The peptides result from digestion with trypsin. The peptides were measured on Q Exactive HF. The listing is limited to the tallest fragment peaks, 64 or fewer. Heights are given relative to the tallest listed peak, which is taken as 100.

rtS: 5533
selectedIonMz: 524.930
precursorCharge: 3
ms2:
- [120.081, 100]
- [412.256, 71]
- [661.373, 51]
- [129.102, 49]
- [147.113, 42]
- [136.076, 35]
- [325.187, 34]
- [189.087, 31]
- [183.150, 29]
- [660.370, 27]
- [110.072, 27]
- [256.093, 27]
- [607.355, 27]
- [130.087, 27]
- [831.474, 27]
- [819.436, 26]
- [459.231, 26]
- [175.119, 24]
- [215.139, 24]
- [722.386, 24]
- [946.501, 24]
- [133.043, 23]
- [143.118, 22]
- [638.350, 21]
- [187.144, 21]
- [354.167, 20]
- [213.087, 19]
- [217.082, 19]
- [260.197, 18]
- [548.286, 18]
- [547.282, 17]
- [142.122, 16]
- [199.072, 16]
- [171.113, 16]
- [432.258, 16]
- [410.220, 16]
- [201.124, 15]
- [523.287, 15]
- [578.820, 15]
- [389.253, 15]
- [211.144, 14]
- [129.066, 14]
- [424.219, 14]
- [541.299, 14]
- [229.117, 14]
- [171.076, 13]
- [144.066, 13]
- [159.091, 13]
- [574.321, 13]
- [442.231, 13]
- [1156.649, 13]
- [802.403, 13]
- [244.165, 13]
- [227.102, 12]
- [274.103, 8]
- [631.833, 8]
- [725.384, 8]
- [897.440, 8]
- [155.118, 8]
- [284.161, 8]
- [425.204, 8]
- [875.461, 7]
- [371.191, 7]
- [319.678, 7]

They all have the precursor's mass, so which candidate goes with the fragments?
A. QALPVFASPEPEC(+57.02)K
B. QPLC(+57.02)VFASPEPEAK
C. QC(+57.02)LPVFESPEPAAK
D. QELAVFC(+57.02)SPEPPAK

Answer D: QELAVFC(+57.02)SPEPPAK.

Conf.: 99%
Fragment annotation: 120.081 = Imm-F, 129.102 = y1-H2O, 130.087 = y1-NH3, 133.043 = Imm-C(cam), 147.113 = y1, 201.124 = y2-NH3, 319.678 = y6 2+, 354.167 = b3-NH3, 371.191 = b3, 412.256 = y4, 424.219 = b4-H2O, 425.204 = b4-NH3, 442.231 = b4, 523.287 = b5-H2O, 541.299 = b5, 638.350 = y6, 725.384 = y7